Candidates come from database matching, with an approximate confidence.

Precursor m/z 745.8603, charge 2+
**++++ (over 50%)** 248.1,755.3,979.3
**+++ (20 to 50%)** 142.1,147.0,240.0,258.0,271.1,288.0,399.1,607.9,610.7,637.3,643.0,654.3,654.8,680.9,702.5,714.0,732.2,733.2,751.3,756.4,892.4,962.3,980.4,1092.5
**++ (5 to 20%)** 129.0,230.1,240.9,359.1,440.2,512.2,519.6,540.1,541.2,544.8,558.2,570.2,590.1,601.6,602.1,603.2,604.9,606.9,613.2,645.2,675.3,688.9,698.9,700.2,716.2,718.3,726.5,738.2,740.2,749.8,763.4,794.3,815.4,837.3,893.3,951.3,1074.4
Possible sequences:
* (ac)-VEQISHTNYETK | 99%
Calculated mass: 1489.7049 Da; Matched intensity: 46%; Cleavages seen: 10 of 11; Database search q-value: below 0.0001; From protein: L-glutamate gamma-semialdehyde dehydrogenase (Tery_3446, Q10YY5); Protein positions: 2-13; Precursor neutral mass: 1489.706 Da; Residues whose order the peaks leave open: Y9-E10
Peak labels: y1-H2O = 129.0, b1 = 142.1, y1 = 147.0, y2-H2O = 230.1, y2 = 248.1, b2 = 271.1, y3-H2O = 359.1, b3 = 399.1, b4 = 512.2, y4 = 540.1, y5 = 654.3, y11^2+ = 675.3, b6-H2O = 718.3, y6 = 755.3, y6 iso1 = 756.4, b7 = 837.3, y7 = 892.4, y7 iso1 = 893.3, b8 = 951.3, y8 = 979.3, y8 iso1 = 980.4, y9-H2O = 1074.4, y9 = 1092.5

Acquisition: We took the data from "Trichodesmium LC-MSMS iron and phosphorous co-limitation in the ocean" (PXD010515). Organism(s): Trichodesmium erythraeum IMS101. Recorded for this sample: strain: IMS101. The protease here was trypsin. MS instrument: Orbitrap Fusion. Low-resolution MS/MS; allow 0.5 m/z on fragment masses.